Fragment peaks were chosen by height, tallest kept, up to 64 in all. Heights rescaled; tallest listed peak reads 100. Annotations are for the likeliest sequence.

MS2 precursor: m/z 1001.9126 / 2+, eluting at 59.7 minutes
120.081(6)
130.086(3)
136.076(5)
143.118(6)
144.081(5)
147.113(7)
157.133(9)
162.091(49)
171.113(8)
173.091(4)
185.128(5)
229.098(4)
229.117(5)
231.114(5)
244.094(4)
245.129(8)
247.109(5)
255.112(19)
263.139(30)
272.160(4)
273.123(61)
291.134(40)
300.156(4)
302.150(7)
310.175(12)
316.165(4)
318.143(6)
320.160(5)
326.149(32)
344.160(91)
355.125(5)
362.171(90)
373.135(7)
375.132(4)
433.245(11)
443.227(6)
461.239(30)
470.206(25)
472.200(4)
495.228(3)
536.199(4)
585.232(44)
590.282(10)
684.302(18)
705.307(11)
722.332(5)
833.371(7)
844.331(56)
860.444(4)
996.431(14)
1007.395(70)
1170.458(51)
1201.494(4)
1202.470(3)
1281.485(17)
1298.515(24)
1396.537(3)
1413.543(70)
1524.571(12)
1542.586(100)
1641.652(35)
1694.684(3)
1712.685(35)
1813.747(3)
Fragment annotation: 120.081 F immonium, 130.086 y1-NH3, 136.076 Y immonium, 143.118 internal AV-CO, 147.113 y1, 162.091 a1, 171.113 internal AV, 173.091 internal TA, 229.117 internal VE, 244.094 internal DQ, 263.139 a2, 272.160 internal TAV, 273.123 b2-H2O, 291.134 b2, 300.156 internal AVE, 310.175 y2, 344.160 b3-H2O, 355.125 internal EDQ-H2O, 362.171 b3, 373.135 internal EDQ, 375.132 internal C(+57.02)VD, 433.245 a4, 443.227 b4-H2O, 461.239 b4, 470.206 y3, 472.200 internal VEDQ, 536.199 internal EDQY, 585.232 y4, 590.282 b5, 684.302 y5, 705.307 b6, 833.371 b7, 844.331 y6, 996.431 b8, 1007.395 y7, 1170.458 y8, 1281.485 y9-NH3, 1298.515 y9, 1413.543 y10, 1524.571 y11-H2O, 1542.586 y11, 1641.652 y12, 1694.684 y13-H2O, 1712.685 y13, 1813.747 y14
Hits:
1. (+42.01)-FTAVEDQYYC(+57.02)VDC(+57.02)YK (confidence 99%)
Modifications: acetylation on the N-terminus, carbamidomethylation on C10 and carbamidomethylation on C13
Monoisotopic mass: 2001.8125 Da
Error: -0.9 ppm
Backbone bonds with an ion: 14 of 14
Organism: Homo sapiens
Stretches of unproven order: none

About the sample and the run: The specimen is from Homo sapiens. Protein digestion was performed with trypsin. The peptide ions were fragmented by HCD.